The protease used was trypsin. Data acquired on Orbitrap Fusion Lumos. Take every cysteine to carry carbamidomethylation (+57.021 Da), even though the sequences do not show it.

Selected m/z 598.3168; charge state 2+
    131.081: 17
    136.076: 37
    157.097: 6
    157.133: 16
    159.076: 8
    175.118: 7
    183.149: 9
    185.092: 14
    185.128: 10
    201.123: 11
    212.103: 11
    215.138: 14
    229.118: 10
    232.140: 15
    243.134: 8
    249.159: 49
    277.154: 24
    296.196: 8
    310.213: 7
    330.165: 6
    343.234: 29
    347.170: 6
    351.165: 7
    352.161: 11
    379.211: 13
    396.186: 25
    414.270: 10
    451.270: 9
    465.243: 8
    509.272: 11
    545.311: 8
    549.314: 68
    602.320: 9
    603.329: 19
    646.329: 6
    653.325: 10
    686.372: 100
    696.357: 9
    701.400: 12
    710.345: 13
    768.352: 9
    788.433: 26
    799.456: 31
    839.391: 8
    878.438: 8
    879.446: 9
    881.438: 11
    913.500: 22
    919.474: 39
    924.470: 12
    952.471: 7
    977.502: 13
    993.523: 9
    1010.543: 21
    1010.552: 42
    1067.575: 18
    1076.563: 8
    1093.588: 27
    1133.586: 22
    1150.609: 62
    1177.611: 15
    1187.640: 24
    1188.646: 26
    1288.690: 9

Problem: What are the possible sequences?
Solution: YLMSGVMAPVK (0.99)

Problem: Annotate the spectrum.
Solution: 136.076 imm. Y, 249.159 a2, 277.154 b2, 343.234 y3, 414.270 y4, 545.311 y5, 701.400 y7, 788.433 y8, 919.474 y9

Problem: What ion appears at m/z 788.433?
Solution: The peak at m/z 788.433 belongs to y8, i.e. the last 8 residues (SGVMAPVK), charge 1+.

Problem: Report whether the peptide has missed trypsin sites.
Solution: No site was missed.

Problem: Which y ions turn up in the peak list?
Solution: y3, y4, y5, y7, y8 and y9.

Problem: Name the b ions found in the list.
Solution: b2.